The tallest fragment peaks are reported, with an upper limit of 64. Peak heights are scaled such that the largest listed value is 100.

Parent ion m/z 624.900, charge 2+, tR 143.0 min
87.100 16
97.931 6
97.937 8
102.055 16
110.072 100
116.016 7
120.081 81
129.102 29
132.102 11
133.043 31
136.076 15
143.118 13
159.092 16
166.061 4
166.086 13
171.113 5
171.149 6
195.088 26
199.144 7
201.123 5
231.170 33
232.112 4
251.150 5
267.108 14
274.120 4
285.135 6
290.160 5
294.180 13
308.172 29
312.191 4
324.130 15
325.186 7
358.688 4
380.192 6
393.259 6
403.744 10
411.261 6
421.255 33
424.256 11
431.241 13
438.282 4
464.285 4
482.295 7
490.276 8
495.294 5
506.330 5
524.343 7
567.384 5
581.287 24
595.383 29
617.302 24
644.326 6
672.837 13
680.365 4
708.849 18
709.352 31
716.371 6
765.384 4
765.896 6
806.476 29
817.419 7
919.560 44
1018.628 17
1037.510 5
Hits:
1. LPTLVAPGGIVVL, near certain, 99%
PTMs: none; Elemental formula: C60H105N13O15; Calculated monoisotopic mass: 1247.7853 Da; Intensity explained: 24%; Bond coverage: 7 of 12; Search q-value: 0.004; Species: Nematostella vectensis; Measured neutral mass: 1247.785 Da; Peptide ends: one end was not made by the enzyme
Fragment matches:
132.10,y1
231.17,y2
294.18,b3-H2O
312.19,b3
325.19,int(VAPG)
411.26,int(PTLV)
424.26,int(PGGIV)
482.30,int(PTLVA)
506.33,b5-H2O
524.34,b5
567.38,a6
595.38,b6
806.48,b9
919.56,b10
1018.63,b11

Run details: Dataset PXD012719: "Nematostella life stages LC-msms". Derived from Nematostella vectensis. Digestion: trypsin. Fragmentation: HCD; instrument: Q Exactive.